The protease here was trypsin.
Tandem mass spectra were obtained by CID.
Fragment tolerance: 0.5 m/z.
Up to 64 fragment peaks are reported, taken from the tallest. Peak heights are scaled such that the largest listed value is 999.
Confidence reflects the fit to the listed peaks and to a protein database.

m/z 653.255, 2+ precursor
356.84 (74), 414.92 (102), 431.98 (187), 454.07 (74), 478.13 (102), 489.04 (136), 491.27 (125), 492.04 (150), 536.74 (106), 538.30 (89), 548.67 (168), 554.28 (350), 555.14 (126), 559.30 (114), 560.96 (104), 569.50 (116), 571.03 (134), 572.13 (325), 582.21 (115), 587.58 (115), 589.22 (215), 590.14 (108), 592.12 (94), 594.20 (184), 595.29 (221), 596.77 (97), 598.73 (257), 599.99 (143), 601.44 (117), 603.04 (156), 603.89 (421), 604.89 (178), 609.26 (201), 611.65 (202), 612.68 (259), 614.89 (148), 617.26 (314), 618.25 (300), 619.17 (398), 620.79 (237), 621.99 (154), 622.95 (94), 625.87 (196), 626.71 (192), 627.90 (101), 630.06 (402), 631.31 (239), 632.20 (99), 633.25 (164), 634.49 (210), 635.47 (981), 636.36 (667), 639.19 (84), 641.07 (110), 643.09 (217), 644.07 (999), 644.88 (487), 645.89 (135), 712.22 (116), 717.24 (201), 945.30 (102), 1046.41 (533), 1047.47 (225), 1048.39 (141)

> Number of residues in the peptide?
Residue count: 10.

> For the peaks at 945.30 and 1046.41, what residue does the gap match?
Gap of 101.11 observed, consistent with residue mass 101.05 for threonine (T).

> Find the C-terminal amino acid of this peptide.
Lysine (K).

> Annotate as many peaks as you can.
y4 (554.28); y5 (717.24); y7 (945.30); y8 (1046.41); y9 2+ (603.89); b5 (589.22); parent-H2O 2+ (644.07); y4 isotope (555.14); b5 isotope (590.14); y8 isotope (1047.47)

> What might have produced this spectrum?
  VC(cam)TNNYC(cam)C(cam)SK: secure, 99%

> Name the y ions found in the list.
y4, y5, y7, y8 and y9.

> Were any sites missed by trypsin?
None.

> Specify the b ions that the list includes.
b5.